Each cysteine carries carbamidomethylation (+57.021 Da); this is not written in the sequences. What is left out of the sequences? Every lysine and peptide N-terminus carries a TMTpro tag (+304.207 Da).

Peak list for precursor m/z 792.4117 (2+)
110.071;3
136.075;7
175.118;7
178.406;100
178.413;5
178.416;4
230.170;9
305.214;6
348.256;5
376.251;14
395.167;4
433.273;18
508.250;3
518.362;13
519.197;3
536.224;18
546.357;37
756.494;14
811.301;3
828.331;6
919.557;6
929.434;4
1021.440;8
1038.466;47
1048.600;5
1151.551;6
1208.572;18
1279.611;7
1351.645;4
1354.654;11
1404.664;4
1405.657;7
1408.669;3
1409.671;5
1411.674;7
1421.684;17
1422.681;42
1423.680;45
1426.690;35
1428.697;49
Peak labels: {"175.118": "y1 +R", "536.224": "y4 +CNS", "828.331": "y6 +YE", "1038.466": "y8 +PI", "1151.551": "y9 +L", "1208.572": "y10 +G", "376.251": "b1 +A", "433.273": "b2 +G", "546.357": "b3 +L", "756.494": "b5 +PI", "919.557": "b6 +Y", "1048.600": "b7 +E", "519.197": "y4-17", "811.301": "y6-17", "1021.440": "y8-17", "348.256": "a1", "518.362": "a3", "136.075": "Imm-Y", "305.214": "whole tag"}
Candidates:
1. AGLPIYECNSR (0.99)
Modified residues: only the fixed ones; Theoretical neutral mass: 1582.8098 Da; Precursor error: -0.6 ppm; Share of listed intensity explained: 39%; Cleavages seen: 7 of 10; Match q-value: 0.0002; Protein match: Histone-lysine N-methyltransferase SUV39H1 (SUV39H1, O43463); Residues: 215-225; Measured neutral mass: 1582.809 Da; Order taken from the database: P4-I5, C8-S10

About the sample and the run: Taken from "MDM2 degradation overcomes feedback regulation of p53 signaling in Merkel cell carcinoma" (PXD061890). The sample originates from Homo sapiens. Proteins were proteolysed with trypsin. The measurements used Orbitrap Fusion Lumos as the mass spectrometer and HCD for fragmentation.